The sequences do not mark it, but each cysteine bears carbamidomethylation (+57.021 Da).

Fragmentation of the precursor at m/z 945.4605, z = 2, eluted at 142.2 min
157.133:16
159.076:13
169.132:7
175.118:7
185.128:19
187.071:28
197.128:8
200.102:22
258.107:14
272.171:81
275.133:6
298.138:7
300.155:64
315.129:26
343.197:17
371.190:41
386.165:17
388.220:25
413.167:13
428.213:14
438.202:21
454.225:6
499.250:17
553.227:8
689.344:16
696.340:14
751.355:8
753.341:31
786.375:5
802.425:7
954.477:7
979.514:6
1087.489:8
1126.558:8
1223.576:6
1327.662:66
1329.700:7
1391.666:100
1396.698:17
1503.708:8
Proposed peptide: LADAQPAEDLLSLDGM(ox)SK (confidence 0.99)
Modified residues: oxidation on M16
Molecular formula: C79H132N20O31S
Precursor mass error: -1.2 ppm
Matched intensity: 74%
Backbone bonds with an ion: 9 of 17
Protein match: Transcription termination/antitermination protein NusA (nusA, Q9HV54)
Residues: 427-444
Taxon: Pseudomonas aeruginosa
Residues the ladder does not order: L1-A2, P6-A7, E8-D9, S12-L13, G15-K18
Explained peaks: 438.20 -> y4, 553.23 -> y5, 753.34 -> y7, 979.51 -> y9, 1223.58 -> y11, 1391.67 -> y13, 696.34 -> y13 2+, 185.13 -> b2, 300.16 -> b3, 371.19 -> b4, 499.25 -> b5, 689.34 -> y7-CH4SO, 802.43 -> y8-CH4SO, 1327.66 -> y13-CH4SO, 751.36 -> y14-H2O 2+, 157.13 -> a2, 343.20 -> a4, 159.08 -> int. AD-CO, 187.07 -> int. AD, 200.10 -> int. AQ, 258.11 -> int. ADA, 298.14 -> int. PAE, 315.13 -> int. DAQ, 386.17 -> int. ADAQ, 413.17 -> int. PAED

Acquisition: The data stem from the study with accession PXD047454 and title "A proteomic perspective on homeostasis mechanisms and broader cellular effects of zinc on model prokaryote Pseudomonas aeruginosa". The sample under study is from Pseudomonas aeruginosa PAO1. Digestion: trypsin. Mass spectrometer: Q Exactive.